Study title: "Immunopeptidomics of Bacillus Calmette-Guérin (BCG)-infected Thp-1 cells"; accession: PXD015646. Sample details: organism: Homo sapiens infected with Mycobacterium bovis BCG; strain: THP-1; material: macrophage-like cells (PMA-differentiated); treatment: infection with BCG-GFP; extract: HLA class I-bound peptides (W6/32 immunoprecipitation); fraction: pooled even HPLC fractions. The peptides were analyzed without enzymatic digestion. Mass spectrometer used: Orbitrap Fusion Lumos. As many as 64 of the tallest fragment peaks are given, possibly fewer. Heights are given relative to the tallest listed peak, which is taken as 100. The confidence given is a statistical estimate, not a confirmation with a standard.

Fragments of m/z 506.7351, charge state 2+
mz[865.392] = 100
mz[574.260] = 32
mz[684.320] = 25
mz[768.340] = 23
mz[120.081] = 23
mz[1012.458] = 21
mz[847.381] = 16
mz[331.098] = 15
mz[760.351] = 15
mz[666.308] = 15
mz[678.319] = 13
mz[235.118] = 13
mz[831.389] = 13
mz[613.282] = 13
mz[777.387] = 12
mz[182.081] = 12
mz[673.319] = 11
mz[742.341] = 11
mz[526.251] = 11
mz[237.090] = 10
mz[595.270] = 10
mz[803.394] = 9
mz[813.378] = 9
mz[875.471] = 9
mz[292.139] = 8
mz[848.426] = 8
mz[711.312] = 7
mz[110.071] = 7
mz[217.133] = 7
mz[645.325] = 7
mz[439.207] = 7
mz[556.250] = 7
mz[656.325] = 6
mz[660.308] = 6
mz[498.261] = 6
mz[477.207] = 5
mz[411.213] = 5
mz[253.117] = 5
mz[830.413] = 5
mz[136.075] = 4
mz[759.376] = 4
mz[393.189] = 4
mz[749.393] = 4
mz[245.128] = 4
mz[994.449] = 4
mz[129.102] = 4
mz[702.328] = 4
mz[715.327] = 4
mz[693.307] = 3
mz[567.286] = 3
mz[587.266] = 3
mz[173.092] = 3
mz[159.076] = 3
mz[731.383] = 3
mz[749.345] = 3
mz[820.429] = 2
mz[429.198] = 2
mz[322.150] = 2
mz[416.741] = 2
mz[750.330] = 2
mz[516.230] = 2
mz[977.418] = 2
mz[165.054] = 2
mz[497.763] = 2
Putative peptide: FPGHPHSAY
Estimated confidence: near certain, 99%
Modified residues: none
Molecular formula: C48H61N13O12
Theoretical neutral mass: 1011.4563 Da
Precursor error: -0.6 ppm
Bond coverage: 8 of 8
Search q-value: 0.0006
Stretches of unproven order: none
Peak annotations: 110.071 -> H immonium | 120.081 -> F immonium | 136.075 -> Y immonium | 159.076 -> int SA | 182.081 -> y(1) | 217.133 -> a(2) | 235.118 -> int HP | 245.128 -> b(2) | 253.117 -> y(2) | 292.139 -> int PGH | 322.150 -> int PHS | 393.189 -> int PHSA | 411.213 -> a(4) | 429.198 -> int GHPH | 439.207 -> b(4) | 477.207 -> y(4) | 526.251 -> int PGHPH | 556.250 -> y(5)-H2O | 574.260 -> y(5) | 613.282 -> int PGHPHS | 645.325 -> a(6) | 673.319 -> b(6) | 693.307 -> y(6)-H2O | 711.312 -> y(6) | 742.341 -> b(7)-H2O | 750.330 -> y(7)-H2O | 760.351 -> b(7) | 768.340 -> y(7) | 803.394 -> a(8) | 813.378 -> b(8)-H2O | 831.389 -> b(8) | 847.381 -> y(8)-H2O | 865.392 -> y(8) | 1012.458 -> prec